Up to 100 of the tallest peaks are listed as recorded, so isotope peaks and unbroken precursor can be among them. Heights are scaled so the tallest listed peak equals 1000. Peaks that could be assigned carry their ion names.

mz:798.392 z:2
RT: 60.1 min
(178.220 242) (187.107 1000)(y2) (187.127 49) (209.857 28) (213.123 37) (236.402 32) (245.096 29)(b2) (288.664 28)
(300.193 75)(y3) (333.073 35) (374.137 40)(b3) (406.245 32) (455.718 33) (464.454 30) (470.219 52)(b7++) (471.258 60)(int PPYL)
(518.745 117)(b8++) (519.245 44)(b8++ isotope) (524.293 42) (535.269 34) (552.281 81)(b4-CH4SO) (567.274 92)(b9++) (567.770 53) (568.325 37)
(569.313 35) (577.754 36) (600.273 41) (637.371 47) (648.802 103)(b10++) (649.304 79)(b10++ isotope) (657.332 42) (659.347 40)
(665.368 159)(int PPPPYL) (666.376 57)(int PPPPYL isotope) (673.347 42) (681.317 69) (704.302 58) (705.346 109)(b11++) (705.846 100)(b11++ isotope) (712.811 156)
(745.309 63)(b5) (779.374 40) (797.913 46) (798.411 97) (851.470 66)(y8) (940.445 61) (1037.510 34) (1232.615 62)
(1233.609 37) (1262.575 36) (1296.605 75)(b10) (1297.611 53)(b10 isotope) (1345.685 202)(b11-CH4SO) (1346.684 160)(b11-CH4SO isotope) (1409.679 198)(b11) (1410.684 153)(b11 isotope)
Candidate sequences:
1. M(+15.99)PEK(+114.04)EPPPPYLPA - 0.99
Elemental formula: C73H110N16O22S | Calculated monoisotopic mass: 1594.7701 Da | Taxon: Homo sapiens | Observed mass: 1594.769 Da

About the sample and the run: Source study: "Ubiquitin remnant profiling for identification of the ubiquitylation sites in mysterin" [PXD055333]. This one is from Homo sapiens. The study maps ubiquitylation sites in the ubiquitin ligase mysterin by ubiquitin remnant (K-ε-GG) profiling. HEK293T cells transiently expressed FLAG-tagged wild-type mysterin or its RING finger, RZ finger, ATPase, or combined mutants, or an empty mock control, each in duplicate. Recorded for this sample: strain: HEK293T; material: cells; genotype: mysterin ATPase mutant (K2426A/K2775A) overexpression; extract: K-ε-GG ubiquitin remnant peptide enrichment. The peptides result from digestion with trypsin. MS instrument: Orbitrap Fusion Lumos | fragmentation: HCD.